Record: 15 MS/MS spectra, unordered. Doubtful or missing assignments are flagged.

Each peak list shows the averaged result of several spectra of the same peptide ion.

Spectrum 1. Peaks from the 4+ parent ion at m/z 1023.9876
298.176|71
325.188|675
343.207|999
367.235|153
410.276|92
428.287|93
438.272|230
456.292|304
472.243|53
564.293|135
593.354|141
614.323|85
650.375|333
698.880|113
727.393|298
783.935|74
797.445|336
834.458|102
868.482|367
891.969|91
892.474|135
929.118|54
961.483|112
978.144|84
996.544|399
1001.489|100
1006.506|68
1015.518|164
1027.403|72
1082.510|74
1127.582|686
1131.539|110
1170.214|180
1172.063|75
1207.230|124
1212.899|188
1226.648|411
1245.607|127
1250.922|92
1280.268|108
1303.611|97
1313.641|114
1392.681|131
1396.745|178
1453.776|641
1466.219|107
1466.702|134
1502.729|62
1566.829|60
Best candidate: ALASIEDFN[Deamidated]EAFGTHFSDEEVDTIGGLVMQAFGHLPAR
Conf.: confident
Competing matches: none
Intensity explained: 65%
Protein's organism: Escherichia coli
Peak labels:
* 593.354 = y5
* 650.375 = y6
* 797.445 = y7
* 868.482 = y8
* 996.544 = y9
* 1127.582 = y10
* 564.293 = y10²⁺
* 1226.648 = y11
* 1396.745 = y13
* 698.880 = y13²⁺
* 1453.776 = y14
* 727.393 = y14²⁺
* 783.935 = y15²⁺
* 834.458 = y16²⁺
* 891.969 = y17²⁺
* 1313.641 = y24²⁺
* 1392.681 = y26²⁺
* 1466.219 = y27²⁺
* 1001.489 = y28³⁺
* 1170.214 = y32³⁺
* 1303.611 = y36³⁺
* 1250.922 = b35³⁺
* 325.188 = b4-H2O
* 438.272 = b5-H2O
* 892.474 = y17²⁺ 13C
* 1466.702 = y27²⁺ 13C

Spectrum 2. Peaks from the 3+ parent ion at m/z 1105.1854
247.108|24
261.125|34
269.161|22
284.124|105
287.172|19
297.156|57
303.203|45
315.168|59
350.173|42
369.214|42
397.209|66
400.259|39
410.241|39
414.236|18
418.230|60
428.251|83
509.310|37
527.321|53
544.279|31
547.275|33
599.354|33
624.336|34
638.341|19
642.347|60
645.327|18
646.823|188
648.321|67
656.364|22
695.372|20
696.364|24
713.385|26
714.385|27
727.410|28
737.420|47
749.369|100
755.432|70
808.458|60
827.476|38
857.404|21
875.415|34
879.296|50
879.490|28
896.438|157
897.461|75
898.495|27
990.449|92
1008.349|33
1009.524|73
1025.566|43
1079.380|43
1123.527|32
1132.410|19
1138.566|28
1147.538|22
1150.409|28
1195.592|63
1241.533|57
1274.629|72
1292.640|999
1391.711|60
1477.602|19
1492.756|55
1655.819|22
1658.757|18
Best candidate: AGSVIVDLAAQN[Deamidated]GGN[Deamidated]C[Carbamidomethyl]EYTVPGEIFTTEN[Deamidated]GVK
Conf.: confident
Competing matches: none
Intensity explained: 77%
Protein's organism: Escherichia coli
Peak labels:
* 303.203 = y3
* 418.230 = y4
* 547.275 = y5
* 648.321 = y6
* 749.369 = y7
* 896.438 = y8
* 1009.524 = y9
* 1138.566 = y10
* 1195.592 = y11
* 1292.640 = y12
* 646.823 = y12²⁺
* 1391.711 = y13
* 696.364 = y13²⁺
* 1492.756 = y14
* 1655.819 = y15
* 315.168 = b4
* 428.251 = b5
* 527.321 = b6
* 642.347 = b7
* 755.432 = b8
* 1025.566 = b11
* 1274.629 = y12-H2O
* 297.156 = b4-H2O
* 410.241 = b5-H2O
* 509.310 = b6-H2O
* 624.336 = b7-H2O
* 737.420 = b8-H2O
* 808.458 = b9-H2O
* 879.490 = b10-H2O
* 287.172 = a4
* 400.259 = a5
* 284.124 = internal PGE
* 350.173 = internal FTT
* 397.209 = internal PGEI
* 544.279 = internal PGEIF
* 645.327 = internal PGEIFT

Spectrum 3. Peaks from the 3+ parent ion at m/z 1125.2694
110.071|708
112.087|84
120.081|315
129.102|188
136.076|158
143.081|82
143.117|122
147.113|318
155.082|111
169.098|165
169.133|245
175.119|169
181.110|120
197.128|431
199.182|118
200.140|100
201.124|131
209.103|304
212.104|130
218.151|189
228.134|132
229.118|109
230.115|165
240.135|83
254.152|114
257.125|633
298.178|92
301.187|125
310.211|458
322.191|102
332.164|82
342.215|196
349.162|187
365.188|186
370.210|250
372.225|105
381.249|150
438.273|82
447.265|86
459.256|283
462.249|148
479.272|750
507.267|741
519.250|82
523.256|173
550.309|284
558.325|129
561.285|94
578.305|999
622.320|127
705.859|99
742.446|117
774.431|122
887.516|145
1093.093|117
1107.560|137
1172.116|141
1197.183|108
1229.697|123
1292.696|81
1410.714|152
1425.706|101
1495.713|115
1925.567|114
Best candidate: AANLHAPVIIAGTPGTFTHAGTENLLALVSAM[Oxidation]AK
Conf.: probable
Competing matches: none
Intensity explained: 78%
Protein's organism: Escherichia coli
Peak labels:
* 147.113 = y1
* 218.151 = y2
* 365.188 = y3
* 523.256 = y5
* 622.320 = y6
* 143.081 = b2
* 257.125 = b3
* 370.210 = b4
* 507.267 = b5
* 578.305 = b6
* 774.431 = b8
* 887.516 = b9
* 1229.697 = b13
* 129.102 = y1-H2O
* 200.140 = y2-H2O
* 201.124 = y2-NH3
* 301.187 = y3-CH4SO
* 372.225 = y4-CH4SO
* 459.256 = y5-CH4SO
* 558.325 = y6-CH4SO
* 742.446 = y8-CH4SO
* 561.285 = b6-NH3
* 342.215 = a4
* 479.272 = a5
* 550.309 = a6
* 155.082 = internal PG
* 169.098 = internal AP
* 169.133 = internal PV-CO
* 181.110 = internal HA-CO
* 197.128 = internal PV
* 209.103 = internal HA
* 212.104 = internal AGT-H2O
* 228.134 = internal NL
* 230.115 = internal AGT
* 310.211 = internal PVI
* 322.191 = internal LHA
* 381.249 = internal APVI
* 110.071 = Imm-H
* 120.081 = Imm-F

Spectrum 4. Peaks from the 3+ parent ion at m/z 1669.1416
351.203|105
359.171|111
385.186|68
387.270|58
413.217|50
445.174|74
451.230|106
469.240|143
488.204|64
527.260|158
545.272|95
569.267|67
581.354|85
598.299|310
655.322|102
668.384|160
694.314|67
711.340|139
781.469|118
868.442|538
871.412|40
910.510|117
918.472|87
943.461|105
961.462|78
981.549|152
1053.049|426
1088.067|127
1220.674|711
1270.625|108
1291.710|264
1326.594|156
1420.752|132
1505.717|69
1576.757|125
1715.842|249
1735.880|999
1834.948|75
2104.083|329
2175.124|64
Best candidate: AAPAASFPVMQQAYAAPMMQQPAQSN[Deamidated]AAAPATVPSMEAPAAAEISGHIVR
Conf.: probable
Competing matches: none
Intensity explained: 74%
Protein's organism: Escherichia coli
Peak labels:
* 387.270 = y3
* 581.354 = y5
* 668.384 = y6
* 781.469 = y7
* 910.510 = y8
* 981.549 = y9
* 1220.674 = y12
* 1291.710 = y13
* 1420.752 = y14
* 1735.880 = y17
* 868.442 = y17²⁺
* 1834.948 = y18
* 2104.083 = y21
* 2175.124 = y22
* 1088.067 = y22²⁺
* 1715.842 = y34²⁺
* 469.240 = b6
* 1270.625 = b13
* 451.230 = b6-H2O
* 598.299 = b7-H2O
* 359.171 = internal VMQ
* 445.174 = internal PSME
* 488.204 = internal PMMQ
* 655.322 = internal PVMQQA

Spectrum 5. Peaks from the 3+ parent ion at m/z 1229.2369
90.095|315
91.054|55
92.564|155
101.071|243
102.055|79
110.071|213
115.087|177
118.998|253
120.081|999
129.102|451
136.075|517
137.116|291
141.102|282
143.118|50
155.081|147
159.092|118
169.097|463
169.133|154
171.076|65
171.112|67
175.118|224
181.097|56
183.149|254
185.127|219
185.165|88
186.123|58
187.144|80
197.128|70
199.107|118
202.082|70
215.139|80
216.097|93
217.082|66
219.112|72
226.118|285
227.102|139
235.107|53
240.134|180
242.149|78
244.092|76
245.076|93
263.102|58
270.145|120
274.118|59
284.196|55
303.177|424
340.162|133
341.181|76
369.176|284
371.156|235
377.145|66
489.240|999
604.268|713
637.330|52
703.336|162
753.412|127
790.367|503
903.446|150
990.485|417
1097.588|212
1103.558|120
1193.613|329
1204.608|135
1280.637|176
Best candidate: AFDN[Deamidated]SCPLSGFIPAAEFTGDPQNTTLSLSVN[Deamidated]GEQR
Conf.: possible
Competing matches: AFDNSCPLSGFIPAAEFTGDPQN[Deamidated]TTLSLSVN[Deamidated]GEQR - possible
The fragments leave the site open.
Protein's organism: Escherichia coli
Peak labels (top candidate):
* 175.118 = y1
* 303.177 = y2
* 489.240 = y4
* 604.268 = y5
* 703.336 = y6
* 790.367 = y7
* 903.446 = y8
* 990.485 = y9
* 1103.558 = y10
* 1204.608 = y11
* 219.112 = b2
* 240.134 = internal PAA
* 340.162 = internal PQN
* 369.176 = internal PAAE
* 371.156 = internal TGDP
* 101.071 = Imm-Q
* 102.055 = Imm-E
* 120.081 = Imm-F

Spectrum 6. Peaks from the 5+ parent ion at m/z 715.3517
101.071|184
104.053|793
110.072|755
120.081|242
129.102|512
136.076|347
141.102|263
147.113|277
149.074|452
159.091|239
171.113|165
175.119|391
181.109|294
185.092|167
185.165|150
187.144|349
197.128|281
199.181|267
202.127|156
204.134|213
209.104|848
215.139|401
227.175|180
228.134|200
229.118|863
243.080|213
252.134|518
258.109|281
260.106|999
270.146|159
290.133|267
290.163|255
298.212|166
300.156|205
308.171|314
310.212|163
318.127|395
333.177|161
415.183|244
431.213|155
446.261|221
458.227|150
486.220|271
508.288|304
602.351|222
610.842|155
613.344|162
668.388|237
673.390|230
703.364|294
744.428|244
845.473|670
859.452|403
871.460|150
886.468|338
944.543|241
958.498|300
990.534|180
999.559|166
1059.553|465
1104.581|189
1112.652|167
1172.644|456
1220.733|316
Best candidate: AAPMMQQPAQSN[Deamidated]AAAPATVPSMEAPAAAEISGHIVR
Conf.: possible
Competing matches: none
Peak labels:
* 175.119 = y1
* 668.388 = y6
* 610.842 = y12²⁺
* 602.351 = y12-NH3²⁺
* 859.452 = y17-H2O²⁺
* 101.071 = Imm-Q
* 104.053 = Imm-M
* 110.072 = Imm-H

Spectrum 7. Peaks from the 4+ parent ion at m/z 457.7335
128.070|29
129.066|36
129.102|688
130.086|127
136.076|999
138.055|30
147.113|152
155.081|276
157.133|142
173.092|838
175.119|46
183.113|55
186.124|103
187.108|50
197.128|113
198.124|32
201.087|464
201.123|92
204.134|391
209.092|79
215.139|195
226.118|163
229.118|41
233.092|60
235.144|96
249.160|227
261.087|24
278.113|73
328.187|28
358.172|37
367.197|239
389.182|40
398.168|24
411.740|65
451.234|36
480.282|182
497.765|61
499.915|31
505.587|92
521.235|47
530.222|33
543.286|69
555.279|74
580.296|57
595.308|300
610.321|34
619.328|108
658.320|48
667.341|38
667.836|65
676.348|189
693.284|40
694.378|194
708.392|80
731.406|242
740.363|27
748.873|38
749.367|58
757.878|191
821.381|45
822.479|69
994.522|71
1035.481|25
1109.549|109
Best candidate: AEIYNKDGN[Deamidated]KVDLYGK
Conf.: confident
Competing matches: none
Intensity explained: 74%
Protein's organism: Escherichia coli
Peak labels:
* 147.113 = y1
* 204.134 = y2
* 367.197 = y3
* 480.282 = y4
* 595.308 = y5
* 694.378 = y6
* 822.479 = y7
* 411.740 = y7²⁺
* 994.522 = y9
* 497.765 = y9²⁺
* 1109.549 = y10
* 555.279 = y10²⁺
* 619.328 = y11²⁺
* 676.348 = y12²⁺
* 451.234 = y12³⁺
* 757.878 = y13²⁺
* 505.587 = y13³⁺
* 543.286 = y14³⁺
* 201.087 = b2
* 129.102 = y1-H2O
* 130.086 = y1-NH3
* 186.124 = y2-H2O
* 187.108 = y2-NH3
* 610.321 = y11-H2O²⁺
* 667.341 = y12-H2O²⁺
* 667.836 = y12-NH3²⁺
* 748.873 = y13-H2O²⁺
* 749.367 = y13-NH3²⁺
* 173.092 = a2
* 201.123 = internal DL-CO
* 229.118 = internal DL
* 278.113 = internal YN
* 328.187 = internal VDL
* 358.172 = internal NKD
* 521.235 = internal YNKD
* 136.076 = Imm-Y

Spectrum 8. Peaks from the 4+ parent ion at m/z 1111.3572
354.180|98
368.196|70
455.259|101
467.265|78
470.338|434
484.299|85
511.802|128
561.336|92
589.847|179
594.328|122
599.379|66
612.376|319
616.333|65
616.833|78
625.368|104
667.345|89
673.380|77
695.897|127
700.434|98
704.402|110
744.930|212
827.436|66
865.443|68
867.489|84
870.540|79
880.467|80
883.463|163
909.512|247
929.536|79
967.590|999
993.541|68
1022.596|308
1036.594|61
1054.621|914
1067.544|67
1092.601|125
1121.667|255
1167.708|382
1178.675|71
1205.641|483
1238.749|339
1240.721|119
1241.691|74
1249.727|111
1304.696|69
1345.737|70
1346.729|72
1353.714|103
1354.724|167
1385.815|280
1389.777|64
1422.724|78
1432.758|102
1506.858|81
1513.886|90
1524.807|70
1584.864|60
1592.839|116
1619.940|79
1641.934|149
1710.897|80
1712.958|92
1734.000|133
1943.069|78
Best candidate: AIAKEVPEAIVGAGTVLN[Deamidated]PQQLAEVTEAGAQFAISPGLTEPLLK
Conf.: probable
Competing matches: none
Intensity explained: 70%
Protein's organism: Escherichia coli
Peak labels:
* 470.338 = y4
* 599.379 = y5
* 700.434 = y6
* 870.540 = y8
* 967.590 = y9
* 484.299 = y9²⁺
* 1054.621 = y10
* 1167.708 = y11
* 1238.749 = y12
* 1385.815 = y13
* 1513.886 = y14
* 1641.934 = y16
* 1712.958 = y17
* 1943.069 = y19
* 612.376 = b6
* 909.512 = b9
* 455.259 = b9²⁺
* 1022.596 = b10
* 511.802 = b10²⁺
* 1121.667 = b11
* 561.336 = b11²⁺
* 589.847 = b12²⁺
* 1249.727 = b13
* 625.368 = b13²⁺
* 704.402 = b15²⁺
* 1506.858 = b16
* 1619.940 = b17
* 1345.737 = y26-H2O²⁺
* 1389.777 = b15-H2O
* 744.930 = b16-H2O²⁺
* 1092.601 = b22-NH3²⁺
* 1241.691 = b25-H2O²⁺
* 354.180 = internal PQQ
* 467.265 = internal PQQL
* 667.345 = internal PQQLAE

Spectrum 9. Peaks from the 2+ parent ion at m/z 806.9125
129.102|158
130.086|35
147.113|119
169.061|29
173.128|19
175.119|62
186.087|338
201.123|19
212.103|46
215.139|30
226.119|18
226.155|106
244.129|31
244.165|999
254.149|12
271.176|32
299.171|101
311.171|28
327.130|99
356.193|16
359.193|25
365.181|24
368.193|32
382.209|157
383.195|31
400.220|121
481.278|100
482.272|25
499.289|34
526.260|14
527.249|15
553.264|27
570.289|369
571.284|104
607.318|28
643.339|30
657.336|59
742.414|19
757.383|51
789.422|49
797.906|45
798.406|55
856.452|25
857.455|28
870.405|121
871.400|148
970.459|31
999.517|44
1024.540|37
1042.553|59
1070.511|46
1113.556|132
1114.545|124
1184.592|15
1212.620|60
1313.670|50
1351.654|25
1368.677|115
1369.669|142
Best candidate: ANITVN[Deamidated]KNSVPN[Deamidated]DPK
Conf.: confident
Competing matches: none
Intensity explained: 71%
Protein's organism: Escherichia coli
Peak labels:
* 147.113 = y1
* 244.165 = y2
* 359.193 = y3
* 571.284 = y5
* 757.383 = y7
* 871.400 = y8
* 999.517 = y9
* 1114.545 = y10
* 607.318 = y11²⁺
* 186.087 = b2
* 299.171 = b3
* 400.220 = b4
* 499.289 = b5
* 742.414 = b7
* 856.452 = b8
* 1042.553 = b10
* 1369.669 = b13
* 129.102 = y1-H2O
* 130.086 = y1-NH3
* 226.155 = y2-H2O
* 553.264 = y5-H2O
* 169.061 = b2-NH3
* 382.209 = b4-H2O
* 383.195 = b4-NH3
* 481.278 = b5-H2O
* 482.272 = b5-NH3
* 1024.540 = b10-H2O
* 1351.654 = b13-H2O
* 271.176 = a3
* 797.906 = parent-H2O²⁺
* 798.406 = parent-NH3²⁺
* 173.128 = internal TV-CO
* 201.123 = internal TV
* 215.139 = internal IT
* 244.129 = internal N[Deamidated]K
* 857.455 = b8 13C

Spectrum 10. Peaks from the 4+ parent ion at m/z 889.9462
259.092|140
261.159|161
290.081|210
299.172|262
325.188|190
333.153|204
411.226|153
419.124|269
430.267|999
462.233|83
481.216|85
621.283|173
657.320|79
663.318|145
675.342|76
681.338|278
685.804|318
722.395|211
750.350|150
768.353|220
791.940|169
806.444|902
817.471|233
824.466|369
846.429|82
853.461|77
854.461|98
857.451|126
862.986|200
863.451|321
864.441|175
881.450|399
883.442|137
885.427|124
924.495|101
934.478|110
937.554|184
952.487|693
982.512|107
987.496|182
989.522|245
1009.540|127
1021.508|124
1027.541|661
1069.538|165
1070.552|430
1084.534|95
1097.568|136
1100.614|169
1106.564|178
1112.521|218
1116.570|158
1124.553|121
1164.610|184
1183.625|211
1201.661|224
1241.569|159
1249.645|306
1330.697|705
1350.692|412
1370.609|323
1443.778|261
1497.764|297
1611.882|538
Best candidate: AGASGHSISLAC[Carbamidomethyl]EEYALN[Deamidated]LPAIETYIGHSIPVSK
Conf.: confident
Competing matches: none
Intensity explained: 61%
Protein's organism: Escherichia coli
Peak labels:
* 430.267 = y4
* 824.466 = y8
* 937.554 = y9
* 1100.614 = y10
* 1201.661 = y11
* 1330.697 = y12
* 1443.778 = y13
* 722.395 = y13²⁺
* 1611.882 = y15
* 806.444 = y15²⁺
* 862.986 = y16²⁺
* 481.216 = b6
* 681.338 = b8
* 881.450 = b10
* 952.487 = b11
* 1112.521 = b12
* 1241.569 = b13
* 621.283 = b13²⁺
* 1370.609 = b14
* 685.804 = b14²⁺
* 854.461 = y16-NH3²⁺
* 663.318 = b8-H2O
* 750.350 = b9-H2O
* 863.451 = b10-H2O
* 934.478 = b11-H2O
* 853.461 = a10
* 924.495 = a11
* 1084.534 = a12
* 259.092 = internal EE
* 290.081 = internal C[Carbamidomethyl]E
* 411.226 = internal PAIE
* 419.124 = internal C[Carbamidomethyl]EE
* 675.342 = internal PAIETY
* 864.441 = b10-H2O 13C

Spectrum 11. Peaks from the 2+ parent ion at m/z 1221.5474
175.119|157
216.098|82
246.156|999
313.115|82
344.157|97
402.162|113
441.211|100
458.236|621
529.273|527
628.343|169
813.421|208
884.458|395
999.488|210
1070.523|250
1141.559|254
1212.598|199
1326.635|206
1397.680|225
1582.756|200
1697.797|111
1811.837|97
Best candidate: ADSGAQTNN[Deamidated]GQANAAADAGQVAPDAR
Conf.: probable
Competing matches: none
Intensity explained: 100%
Protein's organism: Escherichia coli
Peak labels:
* 175.119 = y1
* 246.156 = y2
* 458.236 = y4
* 529.273 = y5
* 628.343 = y6
* 813.421 = y8
* 884.458 = y9
* 999.488 = y10
* 1070.523 = y11
* 1141.559 = y12
* 1212.598 = y13
* 1326.635 = y14
* 1397.680 = y15
* 1582.756 = y17
* 1697.797 = y18
* 1811.837 = y19
* 402.162 = b5
* 344.157 = y3-NH3
* 441.211 = y4-NH3
* 313.115 = b4-H2O
* 216.098 = internal TN

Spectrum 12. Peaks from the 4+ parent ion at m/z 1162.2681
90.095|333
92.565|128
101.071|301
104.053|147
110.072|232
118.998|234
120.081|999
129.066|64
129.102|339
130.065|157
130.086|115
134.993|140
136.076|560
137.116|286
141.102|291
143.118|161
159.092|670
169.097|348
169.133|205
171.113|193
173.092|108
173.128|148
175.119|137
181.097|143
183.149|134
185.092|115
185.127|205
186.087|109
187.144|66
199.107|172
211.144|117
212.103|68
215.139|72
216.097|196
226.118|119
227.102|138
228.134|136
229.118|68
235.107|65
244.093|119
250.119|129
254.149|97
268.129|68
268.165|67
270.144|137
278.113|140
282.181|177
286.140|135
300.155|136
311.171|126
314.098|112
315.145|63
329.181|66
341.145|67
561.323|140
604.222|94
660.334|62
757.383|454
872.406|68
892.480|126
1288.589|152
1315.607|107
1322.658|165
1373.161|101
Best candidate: AGWCADYN[Deamidated]EPTSFLN[Deamidated]TMLSNSSMNTAHYKSPAFDSIMAETLK
Conf.: unlikely
Competing matches: AGWCADYNEPTSFLNTMLSN[Deamidated]SSMN[Deamidated]TAHYKSPAFDSIMAETLK - unlikely; AGWCADYN[Deamidated]EPTSFLNTMLSN[Deamidated]SSMNTAHYKSPAFDSIMAETLK - unlikely; AGWCADYN[Deamidated]EPTSFLNTMLSNSSMN[Deamidated]TAHYKSPAFDSIMAETLK - unlikely
The fragments leave the site open.
Peak labels (top candidate):
* 561.323 = y5
* 892.480 = y8
* 1322.658 = y12
* 1315.607 = y24²⁺
* 129.066 = b2
* 315.145 = b3
* 604.222 = b6
* 129.102 = y1-H2O
* 130.086 = y1-NH3
* 101.071 = a2
* 268.129 = internal PTS-H2O
* 286.140 = internal PTS
* 104.053 = Imm-M
* 110.072 = Imm-H
* 120.081 = Imm-F
* 136.076 = Imm-Y
* 159.092 = Imm-W

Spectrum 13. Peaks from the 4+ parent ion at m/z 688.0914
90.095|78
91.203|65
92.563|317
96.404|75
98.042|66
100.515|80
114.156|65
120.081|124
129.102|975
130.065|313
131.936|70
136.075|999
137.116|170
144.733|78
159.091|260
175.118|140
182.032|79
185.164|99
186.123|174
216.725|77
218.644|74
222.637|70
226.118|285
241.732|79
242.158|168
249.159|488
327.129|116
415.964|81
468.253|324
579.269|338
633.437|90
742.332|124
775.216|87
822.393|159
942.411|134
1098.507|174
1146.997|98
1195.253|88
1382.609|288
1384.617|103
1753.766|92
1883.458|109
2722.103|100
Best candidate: AKKPDN[Deamidated]WEIVGKPQSQEAYGCMLR
Conf.: possible
Competing matches: none
Peak labels:
* 175.118 = y1
* 579.269 = y5
* 742.332 = y6
* 942.411 = y8
* 1382.609 = y12
* 136.075 = Imm-Y
* 159.091 = Imm-W

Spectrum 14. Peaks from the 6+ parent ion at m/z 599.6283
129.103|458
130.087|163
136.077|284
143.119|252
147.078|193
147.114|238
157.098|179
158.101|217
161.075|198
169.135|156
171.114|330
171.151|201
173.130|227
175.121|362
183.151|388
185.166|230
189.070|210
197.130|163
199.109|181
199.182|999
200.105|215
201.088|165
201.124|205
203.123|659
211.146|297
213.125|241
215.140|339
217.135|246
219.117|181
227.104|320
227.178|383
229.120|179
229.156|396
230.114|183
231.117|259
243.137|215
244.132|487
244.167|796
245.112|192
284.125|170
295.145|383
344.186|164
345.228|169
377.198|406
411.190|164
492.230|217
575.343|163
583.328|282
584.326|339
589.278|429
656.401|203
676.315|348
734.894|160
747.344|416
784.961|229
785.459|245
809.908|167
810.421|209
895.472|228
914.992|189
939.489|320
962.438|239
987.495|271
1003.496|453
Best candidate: AAGAELVGMEDLADQIKKGEMN[Deamidated]FDVVIASPDAMR
Conf.: possible
Competing matches: none
Peak labels:
* 175.121 = y1
* 377.198 = y3
* 492.230 = y4
* 589.278 = y5
* 295.145 = y5²⁺
* 676.315 = y6
* 747.344 = y7
* 200.105 = b3

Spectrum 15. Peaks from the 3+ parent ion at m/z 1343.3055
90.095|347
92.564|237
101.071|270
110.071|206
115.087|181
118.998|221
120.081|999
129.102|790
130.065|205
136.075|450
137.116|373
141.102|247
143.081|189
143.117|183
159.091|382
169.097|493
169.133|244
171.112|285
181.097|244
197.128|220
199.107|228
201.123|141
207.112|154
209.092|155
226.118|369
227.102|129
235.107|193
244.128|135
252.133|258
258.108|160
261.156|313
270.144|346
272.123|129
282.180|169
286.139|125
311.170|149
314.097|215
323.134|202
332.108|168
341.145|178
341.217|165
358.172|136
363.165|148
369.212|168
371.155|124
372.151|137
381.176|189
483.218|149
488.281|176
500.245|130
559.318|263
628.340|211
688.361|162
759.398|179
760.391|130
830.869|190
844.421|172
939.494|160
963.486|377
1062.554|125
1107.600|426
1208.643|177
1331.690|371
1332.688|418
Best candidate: AADNKKPVN[Deamidated]SWTCEDFLAVDESFQPTAVGFAEALNNK
Conf.: probable
Competing matches: none
Intensity explained: 53%
Protein's organism: Escherichia coli
Peak labels:
* 261.156 = y2
* 488.281 = y4
* 559.318 = y5
* 688.361 = y6
* 759.398 = y7
* 963.486 = y9
* 1062.554 = y10
* 1331.690 = y13
* 143.081 = b2
* 258.108 = b3
* 372.151 = b4
* 500.245 = b5
* 628.340 = b6
* 939.494 = b9
* 830.869 = b15²⁺
* 129.102 = y1-H2O
* 244.128 = y2-NH3
* 358.172 = y3-NH3
* 483.218 = b5-NH3
* 115.087 = a2
* 252.133 = internal PTA-H2O
* 270.144 = internal PTA
* 272.123 = internal AEA
* 286.139 = internal AVD
* 314.097 = internal DES-H2O
* 332.108 = internal DES
* 363.165 = internal SFQ
* 369.212 = internal PTAV
* 101.071 = Imm-Q
* 120.081 = Imm-F
* 159.091 = Imm-W
* 760.391 = y7 13C
* 1332.688 = y13 13C

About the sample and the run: The biological material was derived from Escherichia coli. For these spectra the fragmentation method was HCD.